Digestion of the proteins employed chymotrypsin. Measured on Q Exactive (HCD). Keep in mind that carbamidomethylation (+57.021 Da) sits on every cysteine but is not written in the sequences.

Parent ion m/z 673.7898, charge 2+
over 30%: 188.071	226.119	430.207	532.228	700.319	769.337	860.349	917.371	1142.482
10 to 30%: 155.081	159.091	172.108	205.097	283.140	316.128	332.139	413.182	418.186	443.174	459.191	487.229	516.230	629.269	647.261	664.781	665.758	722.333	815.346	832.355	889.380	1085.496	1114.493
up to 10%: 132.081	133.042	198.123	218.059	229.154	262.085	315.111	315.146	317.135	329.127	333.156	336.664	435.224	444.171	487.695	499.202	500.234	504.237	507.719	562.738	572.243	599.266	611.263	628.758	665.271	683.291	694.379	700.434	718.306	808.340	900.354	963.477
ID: TCRNPACGPQW [0.99]
Theoretical neutral mass: 1345.5656 Da
Precursor mass error: -0.4 ppm
Source protein: ADAMTS-like protein 2 (Adamtsl2, Q7TSK7)
Position in protein: 685-695
Organism: Mus musculus
Peptide ends: one end was not made by the enzyme
Residues whose order the peaks leave open: T1-C2
Interpreted peaks: immonium C(cam) 133.042; internal GP 155.081; immonium W 159.091; internal PQ-CO 198.123; y1 205.097; internal CG 218.059; internal PQ 226.119; b2 262.085; internal NPA 283.140; internal CGP 315.111; b5++ 315.146; y2-NH3 316.128; internal PAC 329.127; y2 333.156; y3-NH3 413.182; b3 418.186; y3 430.207; internal NPAC 443.174; b8++ 459.191; y4 487.229; b9-NH3++ 499.202; a4 504.237; b9++ 507.719; b4 532.228; b10-H2O++ 562.738; internal PACGPQ 611.263; y5 647.261; precursor-H2O++ 664.781; precursor-NH3++ 665.271; b6-NH3 683.291; b6 700.319; y6 718.306; y7 815.346; a7 832.355; b7 860.349; a8 889.380; b8-NH3 900.354; b8 917.371; y9 1085.496; a10 1114.493; b10 1142.482